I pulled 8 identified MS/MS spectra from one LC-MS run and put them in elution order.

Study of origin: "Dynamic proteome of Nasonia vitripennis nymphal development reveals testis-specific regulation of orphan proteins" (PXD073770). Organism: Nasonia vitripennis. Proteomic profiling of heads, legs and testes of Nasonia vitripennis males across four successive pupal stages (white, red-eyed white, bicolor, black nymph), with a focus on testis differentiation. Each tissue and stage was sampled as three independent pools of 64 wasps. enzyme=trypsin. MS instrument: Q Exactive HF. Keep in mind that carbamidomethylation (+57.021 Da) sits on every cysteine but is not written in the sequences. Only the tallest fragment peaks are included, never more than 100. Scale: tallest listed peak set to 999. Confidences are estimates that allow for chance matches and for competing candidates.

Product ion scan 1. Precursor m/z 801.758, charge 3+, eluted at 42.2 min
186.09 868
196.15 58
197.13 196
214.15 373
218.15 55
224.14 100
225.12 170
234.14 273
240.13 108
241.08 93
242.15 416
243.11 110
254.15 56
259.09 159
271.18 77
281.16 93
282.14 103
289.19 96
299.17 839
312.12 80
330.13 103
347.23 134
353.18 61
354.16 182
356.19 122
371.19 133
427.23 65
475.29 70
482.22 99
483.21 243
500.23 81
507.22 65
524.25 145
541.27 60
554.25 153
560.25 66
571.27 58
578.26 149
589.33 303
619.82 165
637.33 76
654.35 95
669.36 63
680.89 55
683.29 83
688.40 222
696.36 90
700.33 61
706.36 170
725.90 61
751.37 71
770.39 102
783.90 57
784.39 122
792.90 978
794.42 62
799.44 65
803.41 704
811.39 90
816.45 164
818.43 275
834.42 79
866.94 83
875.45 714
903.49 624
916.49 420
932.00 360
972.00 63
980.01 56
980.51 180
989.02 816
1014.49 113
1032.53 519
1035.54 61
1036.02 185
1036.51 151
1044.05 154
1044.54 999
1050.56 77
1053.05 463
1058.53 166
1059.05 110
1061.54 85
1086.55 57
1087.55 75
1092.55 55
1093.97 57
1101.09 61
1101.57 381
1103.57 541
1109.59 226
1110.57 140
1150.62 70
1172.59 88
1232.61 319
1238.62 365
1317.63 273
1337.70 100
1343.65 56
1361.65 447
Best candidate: NAIQNLNGQLVHGQPIKCEAAK
P(correct): 99%
Next best: nothing close
Bond coverage: 15 of 21
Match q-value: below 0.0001
Fragment ions: 186.09 (b2), 218.15 (y2), 243.11 (int(QN)), 271.18 (a3), 281.16 (b3-18), 282.14 (b3-17), 289.19 (y3), 299.17 (b3), 356.19 (int(IQN)), 427.23 (b4), 524.25 (b5-17), 541.27 (b5), 560.25 (y5-18), 578.26 (y5), 619.82 (y11^2+), 637.33 (b6-17), 654.35 (b6), 669.36 (y12^2+), 706.36 (y6), 725.90 (y13^2+), 751.37 (b7-17), 818.43 (y15^2+), 866.94 (y16-17^2+), 875.45 (y16^2+), 916.49 (y8), 932.00 (y17^2+), 980.01 (y18-18^2+), 980.51 (y18-17^2+), 989.02 (y18^2+), 1044.05 (y19-18^2+), 1053.05 (y19^2+), 1101.57 (y10), 1109.59 (y20^2+), 1238.62 (y11), 1337.70 (y12)
Probable second peptide in the scan: QLEEAESQVNQLSK (2+), giving 234.14 (y2), 242.15 (b2), 347.23 (y3), 371.19 (b3), 500.23 (b4), 571.27 (b5), 589.33 (y5), 688.40 (y6), 816.45 (y7), 903.49 (y8), 1032.53 (y9), 1103.57 (y10), 1232.61 (y11), 1361.65 (y12)

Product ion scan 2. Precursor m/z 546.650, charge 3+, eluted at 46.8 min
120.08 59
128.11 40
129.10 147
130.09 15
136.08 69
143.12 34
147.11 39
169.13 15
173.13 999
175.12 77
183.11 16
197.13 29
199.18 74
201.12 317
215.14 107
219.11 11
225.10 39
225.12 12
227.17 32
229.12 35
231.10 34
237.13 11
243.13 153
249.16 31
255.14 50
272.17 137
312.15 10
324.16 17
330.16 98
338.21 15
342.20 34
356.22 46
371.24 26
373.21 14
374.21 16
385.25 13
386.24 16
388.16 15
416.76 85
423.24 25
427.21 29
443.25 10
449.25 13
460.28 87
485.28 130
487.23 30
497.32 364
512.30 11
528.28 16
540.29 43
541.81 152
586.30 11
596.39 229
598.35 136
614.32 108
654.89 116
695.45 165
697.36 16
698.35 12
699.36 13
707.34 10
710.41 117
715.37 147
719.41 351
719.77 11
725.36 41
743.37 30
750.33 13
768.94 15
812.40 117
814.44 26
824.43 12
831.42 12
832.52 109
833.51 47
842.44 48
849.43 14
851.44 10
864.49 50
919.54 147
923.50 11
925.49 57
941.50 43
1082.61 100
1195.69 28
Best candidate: TVELLYSHVVPKPR
P(correct): 99%
Next best: nothing close
Bond coverage: 11 of 13
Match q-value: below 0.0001
Fragment ions: 136.08 (imm(Y)), 169.13 (int(VP-28)), 173.13 (a2), 175.12 (y1), 183.11 (b2-18), 197.13 (int(VP)), 199.18 (int(LL-28)), 201.12 (b2), 215.14 (int(EL-28)), 225.10 (int(SH)), 225.12 (int(EL-18)), 227.17 (int(LL)), 229.12 (int(VE)), 237.13 (int(HV)), 243.13 (int(EL)), 249.16 (y4^2+), 255.14 (y2-17), 272.17 (y2), 312.15 (b3-18), 324.16 (int(SHV)), 330.16 (b3), 338.21 (int(ELL-18)), 342.20 (int(VEL)), 356.22 (int(ELL)), 388.16 (int(YSH)), 416.76 (y7^2+), 423.24 (int(SHVV)), 443.25 (b4), 460.28 (y8^2+), 487.23 (int(YSHV)), 497.32 (y4), 541.81 (y9^2+), 596.39 (y5), 598.35 (y10^2+), 654.89 (y11^2+), 695.45 (y6), 710.41 (y12-18^2+), 719.41 (y12^2+), 832.52 (y7), 919.54 (y8), 1082.61 (y9), 1195.69 (y10)

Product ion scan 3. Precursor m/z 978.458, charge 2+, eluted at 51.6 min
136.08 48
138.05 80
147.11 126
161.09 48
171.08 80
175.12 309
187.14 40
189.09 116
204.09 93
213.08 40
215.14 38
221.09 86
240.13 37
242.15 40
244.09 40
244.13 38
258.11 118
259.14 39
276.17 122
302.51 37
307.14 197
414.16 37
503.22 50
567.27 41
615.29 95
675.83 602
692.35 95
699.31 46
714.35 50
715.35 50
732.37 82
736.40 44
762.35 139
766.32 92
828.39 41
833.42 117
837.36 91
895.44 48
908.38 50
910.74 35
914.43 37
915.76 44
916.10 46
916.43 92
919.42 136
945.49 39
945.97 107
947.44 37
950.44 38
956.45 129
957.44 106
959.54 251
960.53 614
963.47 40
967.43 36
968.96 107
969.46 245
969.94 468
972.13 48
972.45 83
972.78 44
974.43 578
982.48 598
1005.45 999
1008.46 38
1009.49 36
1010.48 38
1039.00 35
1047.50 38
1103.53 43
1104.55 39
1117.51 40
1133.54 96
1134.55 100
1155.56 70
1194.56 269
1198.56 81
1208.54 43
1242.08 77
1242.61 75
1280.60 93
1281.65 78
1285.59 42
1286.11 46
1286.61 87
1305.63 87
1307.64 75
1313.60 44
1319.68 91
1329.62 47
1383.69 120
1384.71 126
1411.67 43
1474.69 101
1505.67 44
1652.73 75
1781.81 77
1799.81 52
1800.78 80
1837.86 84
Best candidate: GYVNGDRPDSFNMNLTR
P(correct): 99%
Next best: nothing close
Bond coverage: 8 of 16
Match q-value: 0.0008
Fragment ions: 136.08 (imm(Y)), 175.12 (y1), 221.09 (b2), 259.14 (y2-17), 276.17 (y2), 675.83 (y11^2+), 762.35 (b7), 895.44 (y7), 969.46 (parent-18^2+), 969.94 (parent-17^2+), 974.43 (b9), 982.48 (y8), 1194.56 (y10), 1208.54 (b11), 1505.67 (y13-17), 1781.81 (b16)

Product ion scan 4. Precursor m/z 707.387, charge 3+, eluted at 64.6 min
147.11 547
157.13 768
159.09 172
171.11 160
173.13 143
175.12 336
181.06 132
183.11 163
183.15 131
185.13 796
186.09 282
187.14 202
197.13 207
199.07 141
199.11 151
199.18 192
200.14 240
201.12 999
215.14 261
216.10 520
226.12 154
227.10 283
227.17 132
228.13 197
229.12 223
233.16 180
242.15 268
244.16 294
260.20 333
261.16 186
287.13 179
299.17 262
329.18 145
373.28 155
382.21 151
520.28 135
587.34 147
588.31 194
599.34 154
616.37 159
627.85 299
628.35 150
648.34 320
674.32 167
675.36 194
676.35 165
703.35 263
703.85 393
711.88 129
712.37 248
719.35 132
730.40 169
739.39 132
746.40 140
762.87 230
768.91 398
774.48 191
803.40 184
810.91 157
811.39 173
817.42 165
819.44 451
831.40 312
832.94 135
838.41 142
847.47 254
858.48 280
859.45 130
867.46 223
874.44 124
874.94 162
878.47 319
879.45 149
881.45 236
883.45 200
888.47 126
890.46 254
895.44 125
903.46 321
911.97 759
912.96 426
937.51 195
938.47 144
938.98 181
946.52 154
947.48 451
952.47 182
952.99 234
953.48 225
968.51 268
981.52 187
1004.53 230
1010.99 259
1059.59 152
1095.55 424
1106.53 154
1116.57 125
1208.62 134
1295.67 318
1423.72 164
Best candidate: LAIGQTLQSINNHNQDILK
P(correct): 99%
Next best: nothing close
Bond coverage: 16 of 18
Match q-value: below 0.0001
Fragment ions: 147.11 (y1), 157.13 (a2), 185.13 (b2), 187.14 (y3^2+), 242.15 (int(AIG)), 260.20 (y2), 287.13 (int(GQT)), 299.17 (int(IGQ)), 329.18 (int(LQS)), 373.28 (y3), 599.34 (y5-17), 616.37 (y5), 648.34 (y11^2+), 703.35 (y12-18^2+), 703.85 (y12-17^2+), 712.37 (y12^2+), 730.40 (y6), 768.91 (y13^2+), 810.91 (y14-17^2+), 819.44 (y14^2+), 867.46 (y7), 874.44 (b16^2+), 874.94 (y15-17^2+), 883.45 (y15^2+), 903.46 (y16-17^2+), 911.97 (y16^2+), 968.51 (y17^2+), 981.52 (y8), 1095.55 (y9), 1208.62 (y10), 1295.67 (y11), 1423.72 (y12)

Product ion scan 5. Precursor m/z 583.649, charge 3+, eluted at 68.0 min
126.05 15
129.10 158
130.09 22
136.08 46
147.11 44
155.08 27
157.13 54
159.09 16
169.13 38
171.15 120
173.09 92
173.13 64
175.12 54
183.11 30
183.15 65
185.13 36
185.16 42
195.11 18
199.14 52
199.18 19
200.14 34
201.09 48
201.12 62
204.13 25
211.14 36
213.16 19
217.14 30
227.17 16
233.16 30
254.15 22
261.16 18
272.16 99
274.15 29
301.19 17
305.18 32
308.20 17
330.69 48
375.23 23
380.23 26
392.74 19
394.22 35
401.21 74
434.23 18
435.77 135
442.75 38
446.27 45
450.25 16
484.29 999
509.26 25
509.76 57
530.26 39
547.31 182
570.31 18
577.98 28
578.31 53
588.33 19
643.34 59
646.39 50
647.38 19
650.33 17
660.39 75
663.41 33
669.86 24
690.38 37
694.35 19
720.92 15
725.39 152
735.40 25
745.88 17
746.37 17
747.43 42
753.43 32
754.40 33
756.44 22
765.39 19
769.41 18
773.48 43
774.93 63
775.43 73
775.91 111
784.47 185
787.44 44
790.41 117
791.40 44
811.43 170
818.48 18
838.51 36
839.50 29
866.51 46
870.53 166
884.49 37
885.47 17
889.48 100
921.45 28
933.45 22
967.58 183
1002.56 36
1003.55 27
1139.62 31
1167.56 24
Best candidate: AEPLAQHLVFLEPER
P(correct): 90%
Next best: nothing close
Bond coverage: 10 of 14
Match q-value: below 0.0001
Fragment ions: 173.09 (a2), 175.12 (y1), 201.09 (b2), 401.21 (y3), 530.26 (y4), 570.31 (y9^2+), 643.34 (y5), 669.86 (y11^2+), 774.93 (y13^2+), 775.43 (y13^2+ M+1), 790.41 (y6), 889.48 (y7), 1002.56 (y8), 1139.62 (y9)

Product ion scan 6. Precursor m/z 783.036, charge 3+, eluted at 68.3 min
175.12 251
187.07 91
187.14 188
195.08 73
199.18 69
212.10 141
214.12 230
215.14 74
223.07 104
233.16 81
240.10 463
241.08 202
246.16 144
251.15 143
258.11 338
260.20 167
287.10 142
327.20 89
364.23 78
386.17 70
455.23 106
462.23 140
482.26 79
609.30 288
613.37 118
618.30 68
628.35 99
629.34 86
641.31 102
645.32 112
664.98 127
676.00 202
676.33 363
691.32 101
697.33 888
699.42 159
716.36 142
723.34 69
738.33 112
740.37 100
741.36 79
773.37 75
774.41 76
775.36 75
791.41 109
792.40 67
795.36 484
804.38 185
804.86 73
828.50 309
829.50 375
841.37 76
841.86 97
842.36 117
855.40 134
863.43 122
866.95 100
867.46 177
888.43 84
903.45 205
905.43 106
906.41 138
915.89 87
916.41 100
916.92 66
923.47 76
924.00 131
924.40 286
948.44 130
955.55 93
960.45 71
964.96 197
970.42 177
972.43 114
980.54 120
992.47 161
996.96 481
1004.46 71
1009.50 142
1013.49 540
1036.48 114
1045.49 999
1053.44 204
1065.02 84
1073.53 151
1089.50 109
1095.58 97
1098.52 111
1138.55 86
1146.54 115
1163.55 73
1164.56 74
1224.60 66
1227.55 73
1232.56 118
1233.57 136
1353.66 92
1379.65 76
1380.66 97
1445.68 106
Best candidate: EQPPSSLYAFEKDDFM(+15.99)GEIK
P(correct): 90%
Next best: nothing close
Bond coverage: 11 of 19
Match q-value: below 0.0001
Fragment ions: 240.10 (b2-18), 241.08 (b2-17), 258.11 (b2), 260.20 (y2), 664.98 (y17^3+), 697.33 (y18^3+), 723.34 (y12^2+), 738.33 (b13-17^2+), 740.37 (y6), 795.36 (b14-18^2+), 804.86 (y13^2+), 855.40 (y7), 948.44 (y16^2+), 964.96 (y17-64^2+), 970.42 (y8), 996.96 (y17^2+), 1013.49 (y18-64^2+), 1036.48 (y18-18^2+), 1045.49 (y18^2+), 1098.52 (y9), 1227.55 (y10), 1232.56 (b11-17), 1233.57 (b11-17 M+1), 1445.68 (y12)

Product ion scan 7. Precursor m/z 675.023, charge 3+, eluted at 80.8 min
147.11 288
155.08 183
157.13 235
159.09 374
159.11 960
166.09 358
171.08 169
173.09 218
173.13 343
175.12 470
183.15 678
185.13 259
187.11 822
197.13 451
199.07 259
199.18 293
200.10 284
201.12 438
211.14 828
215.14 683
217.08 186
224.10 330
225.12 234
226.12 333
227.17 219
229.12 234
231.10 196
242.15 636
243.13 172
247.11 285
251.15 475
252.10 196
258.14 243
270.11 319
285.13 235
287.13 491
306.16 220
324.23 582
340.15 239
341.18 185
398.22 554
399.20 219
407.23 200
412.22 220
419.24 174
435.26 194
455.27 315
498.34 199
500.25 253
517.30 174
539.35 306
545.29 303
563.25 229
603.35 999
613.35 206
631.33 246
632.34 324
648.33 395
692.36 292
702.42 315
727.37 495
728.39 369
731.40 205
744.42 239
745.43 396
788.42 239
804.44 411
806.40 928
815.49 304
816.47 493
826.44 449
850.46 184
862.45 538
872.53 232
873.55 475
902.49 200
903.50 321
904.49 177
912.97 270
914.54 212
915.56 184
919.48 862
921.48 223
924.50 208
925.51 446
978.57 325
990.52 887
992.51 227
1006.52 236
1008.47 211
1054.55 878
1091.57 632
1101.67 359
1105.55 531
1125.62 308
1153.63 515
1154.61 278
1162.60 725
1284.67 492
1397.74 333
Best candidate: ESAQPLLMVEVVNITHDK
P(correct): 99%
Next best: nothing close
Bond coverage: 12 of 17
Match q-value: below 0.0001
Fragment ions: 147.11 (y1), 199.07 (b2-18), 200.10 (y3^2+), 217.08 (b2), 270.11 (b3-18), 399.20 (y3), 500.25 (y4), 727.37 (y6), 804.44 (y14^2+), 826.44 (y7), 925.51 (y8), 1054.55 (y9), 1153.63 (y10), 1284.67 (y11), 1397.74 (y12)

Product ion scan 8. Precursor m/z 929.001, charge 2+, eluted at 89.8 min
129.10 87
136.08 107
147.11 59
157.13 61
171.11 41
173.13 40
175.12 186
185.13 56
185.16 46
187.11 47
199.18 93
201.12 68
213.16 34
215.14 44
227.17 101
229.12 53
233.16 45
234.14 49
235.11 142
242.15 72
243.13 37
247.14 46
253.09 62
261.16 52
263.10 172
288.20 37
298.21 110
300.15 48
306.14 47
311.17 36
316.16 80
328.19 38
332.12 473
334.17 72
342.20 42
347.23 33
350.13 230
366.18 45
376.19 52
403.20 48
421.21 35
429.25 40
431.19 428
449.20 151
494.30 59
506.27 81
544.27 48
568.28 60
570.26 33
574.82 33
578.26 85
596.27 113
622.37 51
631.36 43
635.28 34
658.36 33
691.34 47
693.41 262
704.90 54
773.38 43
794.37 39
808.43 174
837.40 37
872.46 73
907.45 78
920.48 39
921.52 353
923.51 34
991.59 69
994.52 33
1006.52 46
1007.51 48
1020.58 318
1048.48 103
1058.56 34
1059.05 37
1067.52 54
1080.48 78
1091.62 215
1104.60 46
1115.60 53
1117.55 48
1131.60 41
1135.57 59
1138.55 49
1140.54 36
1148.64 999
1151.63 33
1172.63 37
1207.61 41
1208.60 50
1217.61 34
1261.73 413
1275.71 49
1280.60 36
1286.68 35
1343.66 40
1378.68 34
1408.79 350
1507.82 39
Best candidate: DFSVFLGAVIDATAFKR
P(correct): 99%
Next best: nothing close
Bond coverage: 12 of 16
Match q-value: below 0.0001
Fragment ions: 171.11 (int(LG)), 175.12 (y1), 185.16 (int(VI-28)), 187.11 (int(SV)), 201.12 (int(ID-28)), 213.16 (int(VI)), 229.12 (int(ID)), 233.16 (int(FL-28)), 235.11 (a2), 242.15 (int(LGA)), 247.14 (int(VF)), 261.16 (int(FL)), 263.10 (b2), 300.15 (int(IDA)), 316.16 (int(FSV-18)), 328.19 (int(VID)), 332.12 (b3-18), 334.17 (int(FSV)), 350.13 (b3), 421.21 (a4), 431.19 (b4-18), 449.20 (b4), 574.82 (y11^2+), 578.26 (b5-18), 596.27 (b5), 622.37 (y5), 631.36 (y12^2+), 691.34 (b6-18), 693.41 (y6), 704.90 (y13^2+), 808.43 (y7), 920.48 (parent-17^2+), 921.52 (y8), 1020.58 (y9), 1091.62 (y10), 1148.64 (y11), 1217.61 (b12-18), 1261.73 (y12), 1408.79 (y13)